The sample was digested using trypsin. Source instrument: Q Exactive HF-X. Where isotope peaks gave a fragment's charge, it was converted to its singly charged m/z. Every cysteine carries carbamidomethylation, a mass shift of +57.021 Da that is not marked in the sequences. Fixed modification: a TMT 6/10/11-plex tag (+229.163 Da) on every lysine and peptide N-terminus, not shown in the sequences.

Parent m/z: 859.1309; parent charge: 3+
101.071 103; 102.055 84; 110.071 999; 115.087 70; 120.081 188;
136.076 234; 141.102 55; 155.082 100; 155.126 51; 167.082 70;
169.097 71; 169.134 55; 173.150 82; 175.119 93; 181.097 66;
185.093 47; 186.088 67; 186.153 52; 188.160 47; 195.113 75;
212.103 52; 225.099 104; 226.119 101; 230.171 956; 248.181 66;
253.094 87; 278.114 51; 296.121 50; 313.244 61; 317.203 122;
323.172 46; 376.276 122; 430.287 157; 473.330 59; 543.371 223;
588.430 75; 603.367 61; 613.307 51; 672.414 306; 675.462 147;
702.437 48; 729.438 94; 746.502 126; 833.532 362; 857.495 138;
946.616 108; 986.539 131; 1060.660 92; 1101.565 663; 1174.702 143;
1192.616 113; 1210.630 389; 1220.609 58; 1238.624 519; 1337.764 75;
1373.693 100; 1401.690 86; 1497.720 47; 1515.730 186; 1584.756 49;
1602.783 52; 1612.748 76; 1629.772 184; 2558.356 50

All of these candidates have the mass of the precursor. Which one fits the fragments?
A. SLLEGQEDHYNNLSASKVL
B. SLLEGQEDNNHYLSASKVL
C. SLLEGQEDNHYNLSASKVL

The answer is SLLEGQEDHYNNLSASKVL, option A.

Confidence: almost certain, 99%
Matched peaks: {"101.07": "immonium Q", "102.06": "immonium E", "110.07": "immonium H", "136.08": "immonium Y", "186.09": "int GQ", "225.10": "int DH-CO", "230.17": "intact tag", "253.09": "int DH", "278.11": "int YN", "317.20": "b1", "430.29": "b2", "543.37": "b3", "588.43": "y3", "603.37": "int SASK", "672.41": "b4", "675.46": "y4", "729.44": "b5", "746.50": "y5", "833.53": "y6", "857.50": "b6", "946.62": "y7", "986.54": "b7", "1060.66": "y8", "1101.57": "b8", "1174.70": "y9", "1210.63": "a9", "1220.61": "b9-H2O", "1238.62": "b9", "1337.76": "y10", "1373.69": "a10", "1401.69": "b10", "1497.72": "b11-H2O", "1515.73": "b11", "1612.75": "b12-NH3", "1629.77": "b12"}